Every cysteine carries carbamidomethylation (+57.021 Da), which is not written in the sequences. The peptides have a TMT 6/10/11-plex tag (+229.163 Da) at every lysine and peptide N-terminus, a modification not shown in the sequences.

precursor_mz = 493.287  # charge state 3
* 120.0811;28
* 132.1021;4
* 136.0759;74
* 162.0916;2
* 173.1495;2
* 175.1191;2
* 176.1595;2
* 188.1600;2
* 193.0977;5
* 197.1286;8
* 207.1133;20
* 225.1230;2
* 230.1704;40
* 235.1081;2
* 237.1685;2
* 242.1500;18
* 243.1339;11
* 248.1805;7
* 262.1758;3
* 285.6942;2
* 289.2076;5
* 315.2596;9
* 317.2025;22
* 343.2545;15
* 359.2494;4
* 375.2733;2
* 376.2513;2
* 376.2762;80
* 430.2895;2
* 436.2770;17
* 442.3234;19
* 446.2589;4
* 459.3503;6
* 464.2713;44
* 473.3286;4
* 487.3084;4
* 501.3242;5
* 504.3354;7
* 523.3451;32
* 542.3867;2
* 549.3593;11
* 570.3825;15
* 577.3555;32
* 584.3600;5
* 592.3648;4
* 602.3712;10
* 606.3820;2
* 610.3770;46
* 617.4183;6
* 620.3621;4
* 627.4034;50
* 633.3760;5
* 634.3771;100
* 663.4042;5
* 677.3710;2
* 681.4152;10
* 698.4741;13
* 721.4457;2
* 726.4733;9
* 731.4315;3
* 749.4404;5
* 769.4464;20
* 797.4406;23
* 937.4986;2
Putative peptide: SFLGYASFK, near certain
Modifications: only the fixed ones
Calculated mass: 1476.8382 Da
Matched intensity: 70%
Measured neutral mass: 1476.839 Da
Stretches of unproven order: none
Explained peaks:
- y1, 376.28
- y2, 523.35
- y2^2, 262.18
- y3, 610.38
- y4, 681.42
- b1, 317.20
- b2, 464.27
- b3, 577.36
- b4, 634.38
- b5, 797.44
- y1-NH3, 359.25
- y3-H2O, 592.36
- y4-H2O, 663.40
- b2-H2O, 446.26
- b7-H2O, 937.50
- a1, 289.21
- a2, 436.28
- a3, 549.36
- a4, 606.38
- a5, 769.45
- internal YA-CO, 207.11
- internal YA, 235.11
- imm(F), 120.08
- imm(Y), 136.08
- tag ion, 230.17

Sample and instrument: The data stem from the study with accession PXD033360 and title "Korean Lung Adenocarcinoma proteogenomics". Origin (species): Homo sapiens. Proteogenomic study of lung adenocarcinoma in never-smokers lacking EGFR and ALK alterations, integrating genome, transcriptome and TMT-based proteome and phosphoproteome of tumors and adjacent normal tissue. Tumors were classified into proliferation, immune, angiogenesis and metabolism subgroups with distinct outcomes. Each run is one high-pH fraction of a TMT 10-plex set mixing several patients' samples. Sample details: material: lung tissue; clinical group: never-smoker lung adenocarcinoma without EGFR or ALK alteration; extract: tryptic peptides, high-pH reversed-phase fraction, global proteome; fraction: 6. Digestion protease: trypsin. Fragment spectra were generated by HCD and measured on Q Exactive.